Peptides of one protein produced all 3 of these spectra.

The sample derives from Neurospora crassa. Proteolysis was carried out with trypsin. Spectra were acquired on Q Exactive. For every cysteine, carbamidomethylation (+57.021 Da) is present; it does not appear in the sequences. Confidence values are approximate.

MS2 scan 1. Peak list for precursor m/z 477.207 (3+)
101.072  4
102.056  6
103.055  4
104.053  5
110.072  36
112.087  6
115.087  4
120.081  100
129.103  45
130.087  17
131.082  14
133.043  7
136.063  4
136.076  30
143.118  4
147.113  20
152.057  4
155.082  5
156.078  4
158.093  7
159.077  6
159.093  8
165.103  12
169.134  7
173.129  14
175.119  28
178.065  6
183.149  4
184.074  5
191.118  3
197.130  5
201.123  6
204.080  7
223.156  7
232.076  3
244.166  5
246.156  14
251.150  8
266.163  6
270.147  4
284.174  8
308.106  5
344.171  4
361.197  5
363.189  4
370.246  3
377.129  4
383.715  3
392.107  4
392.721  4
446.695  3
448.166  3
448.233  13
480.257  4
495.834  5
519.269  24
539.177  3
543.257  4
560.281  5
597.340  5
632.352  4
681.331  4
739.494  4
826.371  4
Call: FCCAFM(ox)AELHK
Confidence: secure, 99%
Competing matches: none
Assigned peaks:
| m/z | ion |
|---|---|
| 147.113 | y1+ |
| 284.174 | y2+ |
| 597.340 | y5+ |
| 308.106 | b2+ |
| 539.177 | b4+ |
| 129.103 | y1-H2O+ |
| 130.087 | y1-NH3+ |
| 266.163 | y2-H2O+ |
| 392.107 | internal CCA |
| 102.056 | imm. E |
| 104.053 | imm. M |
| 110.072 | imm. H |
| 120.081 | imm. F |
| 133.043 | imm. C(cam) |

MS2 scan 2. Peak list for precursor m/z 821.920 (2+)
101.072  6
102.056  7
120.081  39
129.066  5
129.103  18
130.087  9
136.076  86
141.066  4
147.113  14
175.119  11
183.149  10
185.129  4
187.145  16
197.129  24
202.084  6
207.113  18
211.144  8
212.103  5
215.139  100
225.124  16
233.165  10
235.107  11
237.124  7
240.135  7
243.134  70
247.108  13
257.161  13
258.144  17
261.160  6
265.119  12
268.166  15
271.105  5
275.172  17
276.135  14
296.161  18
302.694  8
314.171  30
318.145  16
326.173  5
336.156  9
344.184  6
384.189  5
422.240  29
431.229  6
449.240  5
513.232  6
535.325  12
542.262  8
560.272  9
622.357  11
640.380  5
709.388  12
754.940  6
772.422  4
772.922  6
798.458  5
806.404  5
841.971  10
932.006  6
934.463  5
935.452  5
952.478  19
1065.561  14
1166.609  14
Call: ELAYTLENSSLFQK
Confidence: secure, 99%
Competing matches: none
Assigned peaks:
| m/z | ion |
|---|---|
| 147.113 | y1+ |
| 275.172 | y2+ |
| 422.240 | y3+ |
| 535.325 | y4+ |
| 622.357 | y5+ |
| 709.388 | y6+ |
| 952.478 | y8+ |
| 1065.561 | y9+ |
| 1166.609 | y10+ |
| 243.134 | b2+ |
| 314.171 | b3+ |
| 129.103 | y1-H2O+ |
| 130.087 | y1-NH3+ |
| 257.161 | y2-H2O+ |
| 258.144 | y2-NH3+ |
| 806.404 | y7-NH3+ |
| 935.452 | y8-NH3+ |
| 225.124 | b2-H2O+ |
| 296.161 | b3-H2O+ |
| 560.272 | b5-H2O+ |
| 102.056 | a1+ |
| 215.139 | a2+ |
| 185.129 | internal LA |
| 202.084 | internal NS |
| 207.113 | internal AY-CO |
| 233.165 | internal LF-CO |
| 235.107 | internal AY |
| 237.124 | internal YT-CO |
| 247.108 | internal YT-H2O |
| 261.160 | internal LF |
| 265.119 | internal YT |
| 276.135 | internal FQ |
| 318.145 | internal AYT-H2O |
| 326.173 | internal TLE-H2O |
| 336.156 | internal AYT |
| 344.184 | internal TLE |
| 449.240 | internal LAYT |
| 101.072 | imm. Q |
| 120.081 | imm. F |
| 136.076 | imm. Y |

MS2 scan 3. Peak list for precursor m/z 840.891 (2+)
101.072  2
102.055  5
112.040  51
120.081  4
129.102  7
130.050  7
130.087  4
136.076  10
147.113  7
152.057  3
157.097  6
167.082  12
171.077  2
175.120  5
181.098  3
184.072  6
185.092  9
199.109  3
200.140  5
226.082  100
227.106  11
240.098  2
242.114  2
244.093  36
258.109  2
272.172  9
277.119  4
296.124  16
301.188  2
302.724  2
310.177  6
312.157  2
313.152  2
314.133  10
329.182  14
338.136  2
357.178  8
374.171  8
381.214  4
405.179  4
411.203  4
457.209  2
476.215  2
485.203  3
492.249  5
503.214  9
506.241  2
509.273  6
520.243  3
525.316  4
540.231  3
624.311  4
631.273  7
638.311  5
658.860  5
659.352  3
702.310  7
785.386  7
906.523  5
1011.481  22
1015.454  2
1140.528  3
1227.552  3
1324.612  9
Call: (ac)-SNLPSEPEFEQAYK
Confidence: secure, 99%
Competing matches: none
Assigned peaks:
| m/z | ion |
|---|---|
| 147.113 | y1+ |
| 310.177 | y2+ |
| 381.214 | y3+ |
| 509.273 | y4+ |
| 638.311 | y5+ |
| 785.386 | y6+ |
| 1011.481 | y8+ |
| 506.241 | y8++ |
| 1140.528 | y9+ |
| 1227.552 | y10+ |
| 1324.612 | y11+ |
| 130.050 | b1+ |
| 244.093 | b2+ |
| 357.178 | b3+ |
| 129.102 | y1-H2O+ |
| 130.087 | y1-NH3+ |
| 492.249 | y4-NH3+ |
| 226.082 | b2-H2O+ |
| 102.055 | a1+ |
| 329.182 | a3+ |
| 157.097 | internal PS-CO |
| 167.082 | internal PS-H2O |
| 185.092 | internal PS |
| 240.098 | internal EQ-H2O |
| 258.109 | internal EQ |
| 277.119 | internal EF |
| 296.124 | internal PSE-H2O |
| 314.133 | internal PSE |
| 374.171 | internal PEF |
| 405.179 | internal FEQ |
| 476.215 | internal FEQA |
| 503.214 | internal EPEF |
| 540.231 | internal PSEPE |
| 631.273 | internal PEFEQ |
| 702.310 | internal PEFEQA |
| 101.072 | imm. Q |
| 120.081 | imm. F |
| 136.076 | imm. Y |

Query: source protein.
NADP-specific glutamate dehydrogenase (gdh, P00369).

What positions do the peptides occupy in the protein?
SNLPSEPEFEQAYK (2-15), ELAYTLENSSLFQK (16-29), FCCAFMAELHK (132-142).

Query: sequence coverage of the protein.
39 of 454 residues; coverage 9%.